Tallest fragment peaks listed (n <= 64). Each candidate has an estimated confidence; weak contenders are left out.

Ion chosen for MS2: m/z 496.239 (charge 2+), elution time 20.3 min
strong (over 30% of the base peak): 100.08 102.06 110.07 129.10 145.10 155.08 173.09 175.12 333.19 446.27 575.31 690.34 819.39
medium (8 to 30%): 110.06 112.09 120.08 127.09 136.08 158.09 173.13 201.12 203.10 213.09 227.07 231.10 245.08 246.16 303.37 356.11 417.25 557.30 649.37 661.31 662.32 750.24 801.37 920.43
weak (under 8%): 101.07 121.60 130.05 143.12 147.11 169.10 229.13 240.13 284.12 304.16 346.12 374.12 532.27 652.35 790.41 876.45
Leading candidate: ATEDEISAR
Posterior probability: 99%
Close rivals: n/a
Modifications: none | Monoisotopic mass: 990.4618 Da | Matched intensity: 68% | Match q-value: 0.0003 | Measured neutral mass: 990.463 Da
Assigned peaks: 102.06 -> Imm-E, 112.09 -> Imm-R-NH3, 145.10 -> a2, 155.08 -> b2-H2O, 158.09 -> y1-NH3, 173.09 -> b2, 173.13 -> IS-CO internal, 175.12 -> y1, 201.12 -> IS internal, 203.10 -> TE-CO internal, 213.09 -> TE-H2O internal, 227.07 -> ED-H2O internal, 229.13 -> y2-NH3, 231.10 -> TE internal, 245.08 -> ED internal, 246.16 -> y2, 284.12 -> b3-H2O, 333.19 -> y3, 346.12 -> TED internal, 356.11 -> EDE-H2O internal, 374.12 -> EDE internal, 446.27 -> y4, 557.30 -> y5-H2O, 575.31 -> y5, 690.34 -> y6, 801.37 -> y7-H2O, 819.39 -> y7, 920.43 -> y8

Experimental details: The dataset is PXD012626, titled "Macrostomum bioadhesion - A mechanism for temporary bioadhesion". The sample comes from Macrostomum lignano. Conditions of this sample: strain: DV1; material: tail tissue; extract: deglycosylated. Enzyme: trypsin. The fragmentation method was HCD, and the measurements were made on Q Exactive.